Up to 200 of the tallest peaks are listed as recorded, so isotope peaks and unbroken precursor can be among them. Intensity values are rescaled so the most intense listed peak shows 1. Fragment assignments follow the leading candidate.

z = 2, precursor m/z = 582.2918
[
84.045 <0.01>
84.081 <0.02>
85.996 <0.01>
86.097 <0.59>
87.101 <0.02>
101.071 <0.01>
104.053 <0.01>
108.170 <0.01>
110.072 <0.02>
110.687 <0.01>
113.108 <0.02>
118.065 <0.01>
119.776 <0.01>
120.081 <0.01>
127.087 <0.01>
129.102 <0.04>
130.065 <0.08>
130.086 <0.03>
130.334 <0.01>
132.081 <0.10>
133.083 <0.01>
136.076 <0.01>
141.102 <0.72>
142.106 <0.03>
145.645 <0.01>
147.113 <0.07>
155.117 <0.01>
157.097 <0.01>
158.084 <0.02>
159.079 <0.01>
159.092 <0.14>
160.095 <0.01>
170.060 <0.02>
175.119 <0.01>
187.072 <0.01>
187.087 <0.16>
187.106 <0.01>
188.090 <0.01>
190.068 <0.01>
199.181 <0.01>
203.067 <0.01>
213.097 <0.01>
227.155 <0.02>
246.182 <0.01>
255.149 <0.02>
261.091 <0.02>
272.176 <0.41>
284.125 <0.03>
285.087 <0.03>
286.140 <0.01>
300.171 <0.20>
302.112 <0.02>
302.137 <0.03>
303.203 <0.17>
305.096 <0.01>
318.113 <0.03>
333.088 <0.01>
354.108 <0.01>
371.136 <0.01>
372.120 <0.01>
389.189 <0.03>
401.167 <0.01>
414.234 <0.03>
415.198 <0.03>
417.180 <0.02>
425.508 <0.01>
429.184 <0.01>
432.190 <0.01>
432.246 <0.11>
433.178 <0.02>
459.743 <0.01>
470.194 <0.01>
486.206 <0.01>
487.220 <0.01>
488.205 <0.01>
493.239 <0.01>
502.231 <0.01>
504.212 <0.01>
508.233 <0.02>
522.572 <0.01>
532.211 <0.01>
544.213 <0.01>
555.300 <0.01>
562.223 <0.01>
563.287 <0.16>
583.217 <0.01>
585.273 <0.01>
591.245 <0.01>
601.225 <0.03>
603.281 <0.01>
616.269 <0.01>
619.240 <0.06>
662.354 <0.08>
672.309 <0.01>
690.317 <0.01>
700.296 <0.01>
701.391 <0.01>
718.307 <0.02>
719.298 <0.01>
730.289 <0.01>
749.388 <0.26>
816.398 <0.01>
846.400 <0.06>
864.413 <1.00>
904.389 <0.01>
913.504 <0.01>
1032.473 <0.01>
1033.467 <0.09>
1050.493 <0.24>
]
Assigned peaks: 147.11 (y1 +K); 246.18 (y2 +V); 303.20 (y3 +G); 432.25 (y4 +E); 563.29 (y5 +M); 662.35 (y6 +V); 749.39 (y7 +S); 864.41 (y8 +D); 1050.49 (y9 +W); 300.17 (b2 +LW); 415.20 (b3 +D); 502.23 (b4 +S); 129.10 (y1-H2O); 130.09 (y1-NH3); 414.23 (y4-H2O); 846.40 (y8-H2O); 1032.47 (y9-H2O); 1033.47 (y9-NH3); 272.18 (a2); 157.10 (GV internal); 187.07 (EG internal); 203.07 (DS internal); 261.09 (ME internal); 284.13 (DSV-H2O internal); 286.14 (EGV internal); 302.11 (WD internal); 302.14 (DSV internal); 318.11 (MEG internal); 417.18 (VMEG internal); 433.18 (DSVM internal); 84.05 (imm(E-H2O)); 84.08 (imm(K-NH3)); 86.10 (imm(L/I)); 104.05 (imm(M)); 159.09 (imm(W)); 87.10 (imm(L/I) iso1); 160.10 (imm(W) iso1)
Rank 1: LWDSVMEGVK
Certainty: high
PTMs: none | Molecular formula: C52H82N12O16S | Theoretical neutral mass: 1162.5692 Da | Intensity explained: 70% | Bonds covered: 9 of 9 | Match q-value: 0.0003 | Precursor neutral mass: 1162.569 Da

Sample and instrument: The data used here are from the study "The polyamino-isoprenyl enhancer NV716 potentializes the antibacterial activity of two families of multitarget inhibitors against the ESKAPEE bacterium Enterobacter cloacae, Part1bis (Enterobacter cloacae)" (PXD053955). The biological source of the sample is Enterobacter cloacae. Sample conditions: strain: ATCC 23355; material: cell lysate; extract: streptavidin enrichment of click-labelled proteins. The enzyme used for digestion was trypsin. MS/MS acquired on Q Exactive Plus. Where isotope peaks gave a fragment's charge, it was converted to its singly charged m/z.